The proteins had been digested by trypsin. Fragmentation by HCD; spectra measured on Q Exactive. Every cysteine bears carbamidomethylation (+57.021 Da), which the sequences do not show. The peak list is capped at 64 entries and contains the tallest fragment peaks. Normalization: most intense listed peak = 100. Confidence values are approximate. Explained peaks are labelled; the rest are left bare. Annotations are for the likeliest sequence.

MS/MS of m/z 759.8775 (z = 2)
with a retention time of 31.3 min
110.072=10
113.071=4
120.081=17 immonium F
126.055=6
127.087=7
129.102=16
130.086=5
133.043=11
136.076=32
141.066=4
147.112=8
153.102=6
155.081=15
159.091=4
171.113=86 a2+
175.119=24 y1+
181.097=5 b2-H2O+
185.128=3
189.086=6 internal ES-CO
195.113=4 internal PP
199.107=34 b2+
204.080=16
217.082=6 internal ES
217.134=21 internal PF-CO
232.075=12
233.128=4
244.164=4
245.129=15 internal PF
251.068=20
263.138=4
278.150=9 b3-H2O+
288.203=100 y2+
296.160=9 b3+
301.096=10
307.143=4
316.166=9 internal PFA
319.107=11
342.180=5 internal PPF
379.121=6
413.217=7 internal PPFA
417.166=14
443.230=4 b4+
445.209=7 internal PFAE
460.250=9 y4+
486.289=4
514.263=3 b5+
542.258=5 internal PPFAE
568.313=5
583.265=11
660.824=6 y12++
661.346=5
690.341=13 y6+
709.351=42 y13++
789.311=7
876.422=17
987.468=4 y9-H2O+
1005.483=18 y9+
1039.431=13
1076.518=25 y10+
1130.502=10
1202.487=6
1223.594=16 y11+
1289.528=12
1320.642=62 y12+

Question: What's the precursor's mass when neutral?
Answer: 1517.740 Da, the result of (m/z minus 1.00728) times 2.

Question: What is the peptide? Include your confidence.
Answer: TPPFAESVTEGDIR
Reliability: 0.99
Alternative assignments: -

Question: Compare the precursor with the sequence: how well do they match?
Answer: The calculated value is m/z 759.8754, and the resulting error is +2.8 ppm.

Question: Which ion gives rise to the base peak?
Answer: m/z 288.203, ion y2+, the last 2 residues (IR), charge 1+.